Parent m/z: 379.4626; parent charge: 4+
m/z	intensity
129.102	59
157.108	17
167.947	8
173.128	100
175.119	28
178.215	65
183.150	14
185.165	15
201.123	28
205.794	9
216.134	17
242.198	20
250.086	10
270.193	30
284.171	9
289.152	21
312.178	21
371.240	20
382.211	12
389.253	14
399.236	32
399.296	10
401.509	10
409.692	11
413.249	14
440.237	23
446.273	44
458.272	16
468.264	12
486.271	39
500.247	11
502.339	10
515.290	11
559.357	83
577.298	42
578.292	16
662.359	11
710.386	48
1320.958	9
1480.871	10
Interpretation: RIESPLK[GG]HQHR
Conf.: near certain, 99%
Modifications: a diglycine remnant of ubiquitin on K7; Elemental formula: C64H107N25O18; Calculated mass: 1513.8226 Da; Explained intensity: 34%; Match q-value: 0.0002; Protein match: mRNA export factor RAE1 (RAE1, P78406); Position in protein: 206-216; Measured neutral mass: 1513.821 Da
Peak identities:
ion	m/z
y1-H2O	157.108
y1	175.119
a2	242.198
b2	270.193
y4++	289.152
y2	312.178
a3	371.240
b3-NH3	382.211
b3	399.236
y3	440.237
a4	458.272
b4	486.271
y7++	515.290
y4	577.298

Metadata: The sample material stems from Homo sapiens. The sample: strain: HEK293T; material: cells; genotype: mysterin RING finger and ATPase mutant (H4014N/K2426A/K2775A) overexpression; extract: K-ε-GG ubiquitin remnant peptide enrichment. The protein sample was treated with trypsin for digestion. Recorded with HCD fragmentation (instrument: Orbitrap Fusion Lumos).